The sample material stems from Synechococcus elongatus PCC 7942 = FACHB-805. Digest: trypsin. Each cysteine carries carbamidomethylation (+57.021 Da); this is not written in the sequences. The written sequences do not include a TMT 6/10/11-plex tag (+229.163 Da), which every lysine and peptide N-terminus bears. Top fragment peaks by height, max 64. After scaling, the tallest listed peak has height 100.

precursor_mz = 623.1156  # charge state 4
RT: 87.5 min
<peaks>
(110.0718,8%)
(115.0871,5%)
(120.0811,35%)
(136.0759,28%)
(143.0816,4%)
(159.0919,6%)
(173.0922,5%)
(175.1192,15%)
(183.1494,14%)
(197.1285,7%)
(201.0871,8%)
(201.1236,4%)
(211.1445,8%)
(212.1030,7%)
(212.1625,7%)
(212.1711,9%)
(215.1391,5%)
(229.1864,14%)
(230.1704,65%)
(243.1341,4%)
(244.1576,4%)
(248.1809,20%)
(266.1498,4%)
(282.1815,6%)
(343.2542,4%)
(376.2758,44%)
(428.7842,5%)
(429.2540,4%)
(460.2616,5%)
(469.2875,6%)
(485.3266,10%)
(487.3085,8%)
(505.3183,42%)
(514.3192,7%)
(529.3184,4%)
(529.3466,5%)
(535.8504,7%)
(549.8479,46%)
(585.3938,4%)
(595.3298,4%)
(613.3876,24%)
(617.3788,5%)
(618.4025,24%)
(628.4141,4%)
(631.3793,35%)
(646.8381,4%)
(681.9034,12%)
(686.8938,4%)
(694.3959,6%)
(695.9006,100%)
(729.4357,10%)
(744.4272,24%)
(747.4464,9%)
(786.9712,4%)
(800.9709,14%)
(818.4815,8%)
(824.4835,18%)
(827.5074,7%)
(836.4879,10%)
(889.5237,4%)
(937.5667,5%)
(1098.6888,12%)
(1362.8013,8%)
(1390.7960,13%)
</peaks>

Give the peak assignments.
{"internal AA-CO": 115.09, "F immonium": 120.08, "Y immonium": 136.08, "internal AA": 143.08, "internal AE-CO": 173.09, "internal IP-CO": 183.15, "internal AE": 201.09, "internal IP": 211.14, "internal LE-CO": 215.14, "tag ion": 230.17, "internal LE": 243.13, "y2-H2O++": 244.16, "internal PLA": 282.18, "y1+": 376.28, "b5++": 428.78, "b6++": 485.33, "y2-H2O+": 487.31, "y2+": 505.32, "b7++": 549.85, "y3+": 618.40, "b8++": 631.38, "b9-H2O++": 686.89, "b9++": 695.90, "y4-H2O+": 729.44, "b10++": 744.43, "y4+": 747.45, "b11++": 800.97, "y5+": 818.48, "b12++": 836.49, "y6+": 889.52, "b7+": 1098.69, "a9+": 1362.80, "b9+": 1390.80}

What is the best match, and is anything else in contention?
RIPLFLEYEPLAAELEK
Match probability: 99%

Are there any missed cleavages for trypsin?
1, located after R1.

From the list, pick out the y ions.
y1, y2, y3, y4, y5 and y6.

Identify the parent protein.
Tic22-like (Synpcc7942_1862, Q31M27), residues 194 to 210; it is shared, with other genes numbering 1.

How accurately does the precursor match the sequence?
The calculated m/z is 623.1159, so the error is -0.6 ppm.